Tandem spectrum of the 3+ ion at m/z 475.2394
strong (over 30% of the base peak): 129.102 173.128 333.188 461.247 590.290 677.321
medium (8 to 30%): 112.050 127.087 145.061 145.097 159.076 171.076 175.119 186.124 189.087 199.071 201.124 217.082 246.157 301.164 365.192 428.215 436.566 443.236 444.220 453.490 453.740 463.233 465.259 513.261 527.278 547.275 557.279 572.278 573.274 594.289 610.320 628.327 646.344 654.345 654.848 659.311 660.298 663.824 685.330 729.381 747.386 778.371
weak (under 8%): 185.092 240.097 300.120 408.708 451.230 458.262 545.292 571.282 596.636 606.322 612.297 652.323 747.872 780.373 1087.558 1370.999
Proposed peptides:
1) SLKESTTSEQSAR: near certain
Modified residues: none; Elemental formula: C56H98N18O25; Explained intensity: 59%; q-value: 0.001; From protein: ATP synthase F(1) complex subunit gamma, mitochondrial (ATP5F1C, P36542); Residues: 241-253; Species: Homo sapiens; Order not shown by the fragments: S1-L2, K3-E4
Peak annotations:
| m/z | ion |
|---|---|
| 159.076 | int(SA) |
| 171.076 | int(ST-18) |
| 173.128 | a2 |
| 175.119 | y1 |
| 189.087 | int(ST) |
| 199.071 | int(ES-18) |
| 201.124 | b2 |
| 217.082 | int(ES) |
| 246.157 | y2 |
| 333.188 | y3 |
| 365.192 | b7-18^2 |
| 408.708 | b8-18^2 |
| 443.236 | y4-18 |
| 444.220 | y4-17 |
| 458.262 | b4 |
| 461.247 | y4 |
| 527.278 | b5-18 |
| 545.292 | b5 |
| 572.278 | y5-18 |
| 590.290 | y5 |
| 612.297 | y11^2 |
| 628.327 | b6-18 |
| 646.344 | b6 |
| 659.311 | y6-18 |
| 660.298 | y6-17 |
| 677.321 | y6 |
| 729.381 | b7-18 |
| 747.386 | b7 |
| 778.371 | y7 |

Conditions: Sample source (organism): Homo sapiens. Sample conditions: extract: HLA-I bound peptides (immunoprecipitation). The peptides went into the measurement without being digested by a protease. For these measurements the instrument was Orbitrap Fusion Lumos and fragmentation was done by HCD.